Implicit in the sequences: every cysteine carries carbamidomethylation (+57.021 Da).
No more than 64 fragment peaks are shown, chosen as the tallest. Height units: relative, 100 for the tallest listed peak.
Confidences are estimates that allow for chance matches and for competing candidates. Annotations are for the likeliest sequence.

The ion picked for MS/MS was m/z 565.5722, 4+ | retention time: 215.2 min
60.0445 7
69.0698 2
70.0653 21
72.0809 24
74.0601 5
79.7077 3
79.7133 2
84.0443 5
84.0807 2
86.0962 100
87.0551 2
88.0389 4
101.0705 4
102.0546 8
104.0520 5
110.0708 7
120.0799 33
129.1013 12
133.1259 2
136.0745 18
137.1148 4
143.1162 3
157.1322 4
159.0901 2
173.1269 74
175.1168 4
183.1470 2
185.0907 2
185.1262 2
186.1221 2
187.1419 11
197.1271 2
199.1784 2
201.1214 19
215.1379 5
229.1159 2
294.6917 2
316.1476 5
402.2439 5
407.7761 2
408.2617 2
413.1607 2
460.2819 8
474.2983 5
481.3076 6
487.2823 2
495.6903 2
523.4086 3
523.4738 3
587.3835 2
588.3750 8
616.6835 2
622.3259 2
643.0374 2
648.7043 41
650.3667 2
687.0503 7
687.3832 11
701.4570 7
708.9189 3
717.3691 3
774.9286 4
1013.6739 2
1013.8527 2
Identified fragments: 175.12 -> y1 +R; 460.28 -> y4 +VVS; 588.38 -> y5 +K; 294.69 -> y5++; 701.46 -> y6 +I; 407.78 -> y7++ +L; 481.31 -> y8++ +F; 774.93 -> y13++; 648.70 -> y17+++; 687.05 -> y18+++ +D; 201.12 -> b2 +SI; 316.15 -> b3 +D; 60.04 -> a1; 173.13 -> a2; 187.14 -> TL-CO internal; 197.13 -> TL-H2O internal; 215.14 -> TL internal; 229.12 -> ID internal; 70.07 -> imm(P); 72.08 -> imm(V); 74.06 -> imm(T); 84.04 -> imm(E-H2O); 84.08 -> imm(K-NH3); 86.10 -> imm(L/I); 88.04 -> imm(D); 102.05 -> imm(E); 120.08 -> imm(F); 687.38 -> y18+++ 13C
Leading candidate: SIDPGLKEDTLQ(+0.98)FLIKVVSR
Match probability: 0.85
Monoisotopic mass: 2258.2522 Da; Precursor mass error: +3.3 ppm; Explained intensity: 77%; Protein: Condensin complex subunit 1 (NCAPD2, Q15021)

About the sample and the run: The sample under study is from Homo sapiens. Sample details: strain: U2OS; material: cells; method: SILAC labelling, Q Exactive. Peptides were generated by digestion with trypsin. Note that fragmentation was by HCD.